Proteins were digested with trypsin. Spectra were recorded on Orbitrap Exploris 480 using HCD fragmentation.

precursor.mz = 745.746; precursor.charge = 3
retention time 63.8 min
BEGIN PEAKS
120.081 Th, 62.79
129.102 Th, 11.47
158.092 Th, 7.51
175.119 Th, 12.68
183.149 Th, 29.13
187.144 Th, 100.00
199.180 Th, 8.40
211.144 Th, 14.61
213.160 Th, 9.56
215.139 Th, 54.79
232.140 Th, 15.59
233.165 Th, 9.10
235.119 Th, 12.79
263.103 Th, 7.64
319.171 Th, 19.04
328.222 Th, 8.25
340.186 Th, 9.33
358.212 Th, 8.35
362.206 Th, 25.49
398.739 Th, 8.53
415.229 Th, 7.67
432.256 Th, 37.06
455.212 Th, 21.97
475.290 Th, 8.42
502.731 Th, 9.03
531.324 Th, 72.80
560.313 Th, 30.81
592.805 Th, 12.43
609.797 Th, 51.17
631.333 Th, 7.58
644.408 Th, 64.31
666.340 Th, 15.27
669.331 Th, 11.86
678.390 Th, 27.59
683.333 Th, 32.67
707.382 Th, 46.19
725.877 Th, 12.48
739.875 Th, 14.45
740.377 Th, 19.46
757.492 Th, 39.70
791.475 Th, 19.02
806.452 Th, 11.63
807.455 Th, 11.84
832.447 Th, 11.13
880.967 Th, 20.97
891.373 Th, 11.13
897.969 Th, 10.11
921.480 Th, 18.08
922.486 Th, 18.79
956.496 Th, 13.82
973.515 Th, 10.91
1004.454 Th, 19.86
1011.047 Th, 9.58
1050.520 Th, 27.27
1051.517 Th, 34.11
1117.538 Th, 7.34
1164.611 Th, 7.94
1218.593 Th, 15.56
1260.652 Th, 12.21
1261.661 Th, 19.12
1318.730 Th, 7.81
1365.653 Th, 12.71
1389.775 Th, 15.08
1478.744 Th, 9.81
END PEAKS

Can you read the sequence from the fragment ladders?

Converting the precursor at m/z 745.746 (3+) to neutral mass gives 2234.216 Da.

y series, read from the C-terminus, starting from water plus a proton (19.018):
y1 175.119: +156.101 = R
y2 232.140: +57.021 = G
y3 319.171: +87.031 = S
y4 432.256: +113.085 = L/I
y5 531.324: +99.068 = V
y6 644.408: +113.084 = L/I
y7 757.492: +113.084 = L/I
y? 1318.730: +561.238 = unidentified residues
y? 1389.775: +71.045 = A
Step from the final y ion to the whole peptide (MH+): 845.45 = unidentified residues

Take a proton (1.007) as the start and read the b series from the N-terminus:
b2 215.139: +214.132 = a gap, perhaps L/I + T
b3 362.206: +147.067 = F
b4 475.290: +113.084 = L/I
b? 1218.593: +743.303 = unidentified residues
b? 1365.653: +147.060 = F
b? 1478.744: +113.091 = L/I

b 475.290 plus y 1389.775 differs from the neutral mass plus two protons by 371.17 = unidentified residues
b 1218.593 plus y 1318.730 differs from the neutral mass plus two protons by 301.09 = a gap, perhaps D + W

These singly charged ions give only part of the sequence: <gap 214.132>FL<gap 371.17>A<gap 301.09>FLLLVLSGR. Each L may be isoleucine.

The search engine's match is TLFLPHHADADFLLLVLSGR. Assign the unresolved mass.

214.132 = TL (calculated 214.132)
371.17 = PHH (calculated 371.171)
301.09 = DAD (calculated 301.091)
Peptide mass: 2234.221 Da (calculated).

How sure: near certain, 99%
Annotation:
ion	m/z
y1	175.119
y2	232.140
y3	319.171
y4	432.256
y5	531.324
y6	644.408
y7	757.492
y12	1318.730
y13	1389.775
y15^2	832.447
y16^2	880.967
y18^2	1011.047
b2	215.139
b3	362.206
b4	475.290
b11	1218.593
b11^2	609.797
b12	1365.653
b12^2	683.333
b13	1478.744
b13^2	739.875
y1-NH3	158.092
y4-NH3	415.229
a2	187.144
internal-LP-CO	183.149
internal-LP	211.144
internal-LV	213.160
internal-PH	235.119
internal-DF	263.103
internal-FLP	358.212
F immonium	120.081
b13^2+i	740.377